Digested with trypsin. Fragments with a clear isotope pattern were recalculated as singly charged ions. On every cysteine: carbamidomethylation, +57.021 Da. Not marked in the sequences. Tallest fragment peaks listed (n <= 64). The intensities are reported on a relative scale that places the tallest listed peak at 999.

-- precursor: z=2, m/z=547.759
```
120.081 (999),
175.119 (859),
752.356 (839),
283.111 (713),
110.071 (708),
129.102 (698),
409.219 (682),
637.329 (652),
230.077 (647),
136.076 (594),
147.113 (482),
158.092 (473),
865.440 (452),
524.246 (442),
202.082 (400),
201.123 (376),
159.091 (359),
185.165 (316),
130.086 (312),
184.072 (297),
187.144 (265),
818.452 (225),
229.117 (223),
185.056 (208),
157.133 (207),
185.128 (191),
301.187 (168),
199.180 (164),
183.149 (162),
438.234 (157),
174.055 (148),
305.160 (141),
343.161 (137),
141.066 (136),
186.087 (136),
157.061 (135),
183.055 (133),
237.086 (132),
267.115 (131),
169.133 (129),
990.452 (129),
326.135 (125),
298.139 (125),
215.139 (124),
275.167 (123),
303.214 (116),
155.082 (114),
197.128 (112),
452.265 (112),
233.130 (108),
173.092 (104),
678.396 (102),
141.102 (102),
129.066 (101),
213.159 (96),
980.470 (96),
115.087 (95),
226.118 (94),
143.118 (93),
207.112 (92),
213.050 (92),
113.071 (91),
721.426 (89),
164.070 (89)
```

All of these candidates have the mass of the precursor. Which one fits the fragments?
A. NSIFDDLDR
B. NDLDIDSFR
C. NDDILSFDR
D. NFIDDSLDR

Choice B (NDLDIDSFR). b and y ions with a match: 3 for A, 9 for B, 6 for C and 2 for D.

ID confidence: confident, 99%
Fragment matches: 120.081 = immonium F; 158.092 = y1-NH3; 175.119 = y1; 201.123 = DL-CO internal; 202.082 = a2; 213.050 = b2-NH3; 229.117 = DL internal; 230.077 = b2; 305.160 = y2-NH3; 326.135 = b3-NH3; 343.161 = b3; 409.219 = y3; 524.246 = y4; 637.329 = y5; 752.356 = y6; 865.440 = y7; 980.470 = y8